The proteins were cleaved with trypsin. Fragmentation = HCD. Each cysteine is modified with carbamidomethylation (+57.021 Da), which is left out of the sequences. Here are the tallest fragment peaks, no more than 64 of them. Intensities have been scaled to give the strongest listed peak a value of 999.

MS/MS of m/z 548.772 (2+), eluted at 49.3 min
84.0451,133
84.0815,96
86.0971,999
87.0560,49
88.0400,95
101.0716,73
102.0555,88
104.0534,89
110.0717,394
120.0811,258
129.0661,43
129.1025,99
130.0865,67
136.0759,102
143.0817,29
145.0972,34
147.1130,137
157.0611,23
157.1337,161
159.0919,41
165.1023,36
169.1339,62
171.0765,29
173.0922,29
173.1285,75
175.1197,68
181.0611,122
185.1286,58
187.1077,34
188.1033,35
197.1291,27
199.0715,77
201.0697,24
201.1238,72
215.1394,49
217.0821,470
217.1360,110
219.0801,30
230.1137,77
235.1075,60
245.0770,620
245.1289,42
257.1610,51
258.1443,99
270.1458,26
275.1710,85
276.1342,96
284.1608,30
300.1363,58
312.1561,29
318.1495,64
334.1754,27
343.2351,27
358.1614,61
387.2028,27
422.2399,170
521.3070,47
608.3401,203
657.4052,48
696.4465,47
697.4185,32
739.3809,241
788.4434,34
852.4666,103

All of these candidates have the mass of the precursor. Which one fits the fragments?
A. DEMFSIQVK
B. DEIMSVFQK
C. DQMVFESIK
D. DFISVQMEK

B (DEIMSVFQK).

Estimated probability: 99%
Interpreted peaks: 147.1130 is y1+, 275.1710 is y2+, 422.2399 is y3+, 521.3070 is y4+, 608.3401 is y5+, 739.3809 is y6+, 852.4666 is y7+, 245.0770 is b2+, 358.1614 is b3+, 129.1025 is y1-H2O+, 130.0865 is y1-NH3+, 257.1610 is y2-H2O+, 258.1443 is y2-NH3+, 88.0400 is a1+, 217.0821 is a2+, 187.1077 is internal-SV, 201.0697 is internal-MS-H2O, 219.0801 is internal-MS, 276.1342 is internal-FQ, 300.1363 is internal-MSV-H2O, 318.1495 is internal-MSV, 334.1754 is internal-SVF, 84.0451 is immonium E-H2O, 84.0815 is immonium K-NH3, 86.0971 is immonium L/I, 101.0716 is immonium Q, 102.0555 is immonium E, 104.0534 is immonium M, 120.0811 is immonium F